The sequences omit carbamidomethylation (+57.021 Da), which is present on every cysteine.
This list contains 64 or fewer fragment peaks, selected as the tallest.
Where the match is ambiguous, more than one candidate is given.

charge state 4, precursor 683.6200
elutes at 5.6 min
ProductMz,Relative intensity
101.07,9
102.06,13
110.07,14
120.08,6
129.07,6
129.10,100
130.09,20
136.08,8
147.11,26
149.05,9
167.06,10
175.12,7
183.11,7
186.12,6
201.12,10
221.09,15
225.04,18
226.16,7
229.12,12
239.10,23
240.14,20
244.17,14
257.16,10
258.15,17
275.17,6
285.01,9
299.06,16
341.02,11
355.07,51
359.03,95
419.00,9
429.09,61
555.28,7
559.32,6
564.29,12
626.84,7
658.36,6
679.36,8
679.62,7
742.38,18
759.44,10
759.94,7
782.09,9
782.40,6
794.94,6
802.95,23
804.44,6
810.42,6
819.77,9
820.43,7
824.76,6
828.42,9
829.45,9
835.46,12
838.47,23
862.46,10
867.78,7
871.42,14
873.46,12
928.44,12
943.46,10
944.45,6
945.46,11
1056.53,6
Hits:
#1 LDELRDEGKASSAKQRLKCASLQK - strong, 90%
Mods: only the fixed ones | Chemical formula: C113H199N37O39S | Theoretical neutral mass: 2730.4447 Da | Error: +2.3 ppm | Intensity explained: 43% | Bond coverage: 11 of 23 | Neutral mass: 2730.451 Da
Labelled peaks: 101.07 is immonium Q | 102.06 is immonium E | 129.10 is y1-H2O+ | 130.09 is y1-NH3+ | 147.11 is y1+ | 201.12 is a2+ | 229.12 is b2+ | 257.16 is y2-H2O+ | 258.15 is y2-NH3+ | 275.17 is y2+ | 555.28 is b10-H2O++ | 559.32 is y15+++ | 564.29 is b10++ | 679.36 is precursor-NH3++++ | 679.62 is precursor-NH3++++ iso1 | 742.38 is b6+ | 759.44 is y13++ | 782.09 is b21+++ | 802.95 is y14++ | 819.77 is b22+++ | 838.47 is y15++ | 862.46 is b23+++ | 871.42 is b7+ | 873.46 is y23+++ | 928.44 is b8+ | 1056.53 is b9+

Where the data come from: Origin (species): Homo sapiens. The sample: material: PBMC culture supernatant; treatment: inflammatory stimulation plus dexamethasone; method: Q Exactive LC-MS/MS. Protease for the digest: trypsin. Which fragmentation method? HCD.